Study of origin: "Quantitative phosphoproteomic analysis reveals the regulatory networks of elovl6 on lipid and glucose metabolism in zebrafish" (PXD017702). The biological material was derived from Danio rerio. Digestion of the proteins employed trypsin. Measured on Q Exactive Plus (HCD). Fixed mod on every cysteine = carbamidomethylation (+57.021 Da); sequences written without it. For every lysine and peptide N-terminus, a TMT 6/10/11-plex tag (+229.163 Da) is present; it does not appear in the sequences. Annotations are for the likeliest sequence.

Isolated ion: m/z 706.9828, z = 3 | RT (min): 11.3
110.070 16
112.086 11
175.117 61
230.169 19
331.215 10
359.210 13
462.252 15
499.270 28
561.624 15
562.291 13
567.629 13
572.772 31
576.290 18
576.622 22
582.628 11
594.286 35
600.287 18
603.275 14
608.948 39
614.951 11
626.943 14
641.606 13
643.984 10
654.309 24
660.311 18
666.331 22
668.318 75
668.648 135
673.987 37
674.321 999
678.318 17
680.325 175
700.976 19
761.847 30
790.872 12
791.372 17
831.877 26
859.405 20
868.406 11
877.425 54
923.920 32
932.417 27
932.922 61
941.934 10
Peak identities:
y1 +R 175.12
y6 666.33
y8 +PN 877.43
y13++ 761.85
b1 +E 359.21
y8-H2O 859.41
y15-H3PO4++ 831.88
b3-H3PO4 499.27
b8-H3PO4++ 572.77
b10-H3PO4++ 678.32
b13-H3PO4++ 790.87
b15-H3PO4++ 923.92
a1 331.22
precursor-H3PO4+++ 674.32
precursor-H2O+++ 700.98
Imm-H 110.07
Imm-R-NH3 112.09
tag ion 230.17
b13-H3PO4++ isotope 791.37
Ranked matches:
  EAS[Phospho]CNTNRPNPAGHER: good, 90%
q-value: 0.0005
From protein: Nuclear protein 1b (nupr1b, E9QCY4)
Species: Danio rerio
Order taken from the database: A2-S3, C4-R8, P9-N10, P11-E15